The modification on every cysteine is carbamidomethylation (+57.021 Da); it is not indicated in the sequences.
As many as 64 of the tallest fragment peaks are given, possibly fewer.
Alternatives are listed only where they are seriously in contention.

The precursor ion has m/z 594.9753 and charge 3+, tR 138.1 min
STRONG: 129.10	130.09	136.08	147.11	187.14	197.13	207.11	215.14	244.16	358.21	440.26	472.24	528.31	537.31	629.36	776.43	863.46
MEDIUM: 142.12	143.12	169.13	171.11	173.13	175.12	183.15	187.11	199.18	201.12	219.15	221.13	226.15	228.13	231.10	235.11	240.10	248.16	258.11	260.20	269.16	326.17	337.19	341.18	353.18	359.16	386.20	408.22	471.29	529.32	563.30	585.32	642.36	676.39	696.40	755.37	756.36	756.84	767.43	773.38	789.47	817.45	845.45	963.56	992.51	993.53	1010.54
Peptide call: ITEQIGMFSFTGLNPK
Confidence in the match: 99%
Chemical formula: C81H127N19O24S
Intensity explained: 67%
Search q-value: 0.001
Protein's organism: Mus musculus
Specificity: one end was not made by the enzyme
Fragment annotation:
129.10: y_1-H2O
130.09: y_1-NH3
143.12: IG-CO internal
147.11: y_1
171.11: IG internal
187.14: a_2
197.13: b_2-H2O
207.11: FS-CO internal
215.14: b_2
226.15: y_2-H2O
228.13: LN internal
231.10: TE internal
235.11: FS internal
240.10: EQ-H2O internal
244.16: y_2
258.11: EQ internal
326.17: b_3-H2O
341.18: y_3-NH3
358.21: y_3
359.16: TEQ internal
386.20: TGLN internal
471.29: y_4
472.24: b_4
528.31: y_5
585.32: b_5
629.36: y_6
755.37: b_7-H2O
756.36: b_7-NH3
773.38: b_7
776.43: y_7
845.45: y_8-H2O
863.46: y_8
992.51: y_9-H2O
1010.54: y_9

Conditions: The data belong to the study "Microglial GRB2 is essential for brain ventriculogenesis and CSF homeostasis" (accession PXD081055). Origin (species): Mus musculus. The sample: material: whole brain; genotype: wild type (Grb2 fl/fl control). Digest: trypsin. These are HCD spectra acquired on Q Exactive Plus.